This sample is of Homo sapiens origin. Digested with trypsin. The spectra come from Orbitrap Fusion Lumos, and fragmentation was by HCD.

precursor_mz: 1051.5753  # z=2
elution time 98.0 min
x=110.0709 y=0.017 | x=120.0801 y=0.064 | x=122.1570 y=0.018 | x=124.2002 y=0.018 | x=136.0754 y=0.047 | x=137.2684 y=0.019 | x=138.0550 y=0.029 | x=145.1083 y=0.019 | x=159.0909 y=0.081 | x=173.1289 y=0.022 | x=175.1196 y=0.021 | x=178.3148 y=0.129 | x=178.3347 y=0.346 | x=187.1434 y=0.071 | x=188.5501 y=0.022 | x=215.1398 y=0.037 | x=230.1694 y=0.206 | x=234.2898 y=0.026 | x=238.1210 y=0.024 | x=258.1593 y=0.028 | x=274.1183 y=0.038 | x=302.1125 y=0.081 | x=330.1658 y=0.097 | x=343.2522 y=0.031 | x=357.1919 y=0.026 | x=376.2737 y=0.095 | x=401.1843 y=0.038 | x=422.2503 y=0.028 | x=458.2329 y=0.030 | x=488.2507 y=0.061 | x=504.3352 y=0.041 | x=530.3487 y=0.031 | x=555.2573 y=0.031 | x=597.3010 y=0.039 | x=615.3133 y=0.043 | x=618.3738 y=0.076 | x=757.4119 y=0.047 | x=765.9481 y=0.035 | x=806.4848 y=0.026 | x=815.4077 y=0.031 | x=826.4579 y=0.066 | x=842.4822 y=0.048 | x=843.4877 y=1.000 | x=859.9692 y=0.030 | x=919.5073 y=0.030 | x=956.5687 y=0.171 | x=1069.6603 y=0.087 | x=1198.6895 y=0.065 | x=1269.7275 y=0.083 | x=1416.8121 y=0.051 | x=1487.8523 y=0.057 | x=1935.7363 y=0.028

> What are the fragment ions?
y1 376.2737; y2 504.3352; y3 618.3738; y5 843.4877; y6 956.5687; y7 1069.6603; y8 1198.6895; y9 1269.7275; y10 1416.8121; y11 1487.8523; b2 215.1398; b3 330.1658; b5 615.3133; y5-17 826.4579; b5-18 597.3010; b7-18 815.4077; a2 187.1434; internal-DW-28 274.1183; internal-DW 302.1125; internal-WVA 357.1919; internal-DWV 401.1843; imm. F 120.0801; imm. W 159.0909; intact tag 230.1694

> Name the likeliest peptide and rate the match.
TIDWVAFAEIIPQNQK[TMT6plex]
Chance of being right: 99%

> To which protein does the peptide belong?
ATP synthase peripheral stalk subunit d, mitochondrial (ATP5PD, O75947), residues 10 to 25.

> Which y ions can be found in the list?
y1, y2, y3, y5, y6, y7, y8, y9, y10 and y11.

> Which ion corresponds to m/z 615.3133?
That peak, m/z 615.3133, is b5: the first 5 residues (TIDWV), charge 1+.

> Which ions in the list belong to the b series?
b2, b3 and b5.